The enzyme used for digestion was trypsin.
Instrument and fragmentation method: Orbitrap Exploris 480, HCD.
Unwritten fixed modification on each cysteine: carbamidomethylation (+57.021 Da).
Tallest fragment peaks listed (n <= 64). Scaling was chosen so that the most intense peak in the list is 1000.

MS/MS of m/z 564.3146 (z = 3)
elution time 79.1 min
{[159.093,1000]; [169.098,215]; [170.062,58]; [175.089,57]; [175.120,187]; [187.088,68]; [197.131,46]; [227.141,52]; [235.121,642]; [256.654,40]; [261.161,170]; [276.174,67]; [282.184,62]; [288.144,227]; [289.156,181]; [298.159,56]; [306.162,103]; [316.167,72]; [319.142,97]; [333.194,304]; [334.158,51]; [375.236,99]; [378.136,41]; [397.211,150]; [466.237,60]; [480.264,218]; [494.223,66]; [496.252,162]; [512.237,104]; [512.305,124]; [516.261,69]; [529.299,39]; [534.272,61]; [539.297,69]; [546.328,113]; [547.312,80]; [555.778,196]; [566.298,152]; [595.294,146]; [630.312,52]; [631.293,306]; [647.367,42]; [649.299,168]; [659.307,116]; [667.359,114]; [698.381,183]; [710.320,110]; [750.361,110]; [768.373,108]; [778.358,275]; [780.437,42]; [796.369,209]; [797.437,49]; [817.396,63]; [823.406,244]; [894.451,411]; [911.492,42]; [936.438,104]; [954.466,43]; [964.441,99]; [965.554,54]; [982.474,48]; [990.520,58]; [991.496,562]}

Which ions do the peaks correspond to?
175.12 -> y1 +R; 375.24 -> y3 +SI; 512.31 -> y4 +H; 256.65 -> y4(2+); 698.38 -> y5 +W; 797.44 -> y6 +V; 911.49 -> y7 +N; 539.30 -> b5; 667.36 -> b6 +Q; 780.44 -> b7 +L; 894.45 -> y7-NH3; 159.09 -> imm(W)

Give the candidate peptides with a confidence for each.
GDRPLQLNVWHSIR
Estimated probability: 99%

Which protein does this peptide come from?
Hemolin (A0A8R2R804), residues 3593 to 3606 (other genes whose proteins hold it: 8).

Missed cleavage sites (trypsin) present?
Zero.

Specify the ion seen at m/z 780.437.
m/z 780.437 is due to b7, that is, the first 7 residues (GDRPLQL), charge 1+.